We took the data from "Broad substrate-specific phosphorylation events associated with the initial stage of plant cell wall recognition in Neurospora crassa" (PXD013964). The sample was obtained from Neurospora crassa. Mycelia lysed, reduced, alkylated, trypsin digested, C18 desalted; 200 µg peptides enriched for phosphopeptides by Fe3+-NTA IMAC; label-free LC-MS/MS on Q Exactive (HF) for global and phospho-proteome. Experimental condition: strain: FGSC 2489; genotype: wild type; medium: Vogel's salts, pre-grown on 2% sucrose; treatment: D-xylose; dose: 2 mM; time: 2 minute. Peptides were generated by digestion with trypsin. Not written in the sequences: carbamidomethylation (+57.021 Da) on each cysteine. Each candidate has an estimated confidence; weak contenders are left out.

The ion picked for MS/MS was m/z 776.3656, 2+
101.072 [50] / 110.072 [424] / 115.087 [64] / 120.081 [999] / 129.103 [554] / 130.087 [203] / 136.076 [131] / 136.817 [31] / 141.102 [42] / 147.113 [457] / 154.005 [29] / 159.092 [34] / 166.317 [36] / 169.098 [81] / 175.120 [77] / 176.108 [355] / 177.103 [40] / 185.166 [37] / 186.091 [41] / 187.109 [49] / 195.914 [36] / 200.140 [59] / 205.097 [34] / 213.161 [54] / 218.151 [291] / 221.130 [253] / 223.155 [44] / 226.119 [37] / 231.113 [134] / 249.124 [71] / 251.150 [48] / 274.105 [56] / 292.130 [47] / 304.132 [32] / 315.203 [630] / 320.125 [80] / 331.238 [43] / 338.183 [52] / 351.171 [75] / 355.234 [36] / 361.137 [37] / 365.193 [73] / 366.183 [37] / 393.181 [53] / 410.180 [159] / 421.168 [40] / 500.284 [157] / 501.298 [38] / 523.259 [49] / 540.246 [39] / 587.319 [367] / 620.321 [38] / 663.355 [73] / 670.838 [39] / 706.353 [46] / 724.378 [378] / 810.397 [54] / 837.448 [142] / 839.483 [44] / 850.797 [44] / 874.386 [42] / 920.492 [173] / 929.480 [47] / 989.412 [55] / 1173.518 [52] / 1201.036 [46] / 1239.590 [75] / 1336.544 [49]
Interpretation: FTDGFM[Oxidation]IHSGQPAK
Certainty: 0.99
Error: -1.4 ppm
Intensity explained: 74%
Bonds covered: 9 of 13
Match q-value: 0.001
Source protein: 40S ribosomal protein S3 (crp-10, Q7RV52)
Species: Neurospora crassa
Measured neutral mass: 1550.717 Da
Order not fixed by the main ion series: F1-T2, D3-G4, F5-M6, G10-Q11
What each peak is:
mz,ion
120.08,F immonium
315.20,y3+
129.10,y1-H2O+
147.11,y1+
110.07,H immonium
724.38,y7+
587.32,y6+
218.15,y2+
221.13,a2+
130.09,y1-NH3+
920.49,y9-CH4SO+
410.18,internal HSGQ
500.28,y5+
837.45,y8+
231.11,b2-H2O+
169.10,internal PA
320.13,internal DGF
249.12,b2+
200.14,y2-H2O+
274.11,internal TDG
393.18,a4+
338.18,internal IHS
101.07,Q immonium
251.15,internal IH
706.35,y7-H2O+
223.16,internal IH-CO
141.10,internal PA-CO
421.17,b4+
177.10,internal GF-CO
226.12,internal QP
205.10,internal GF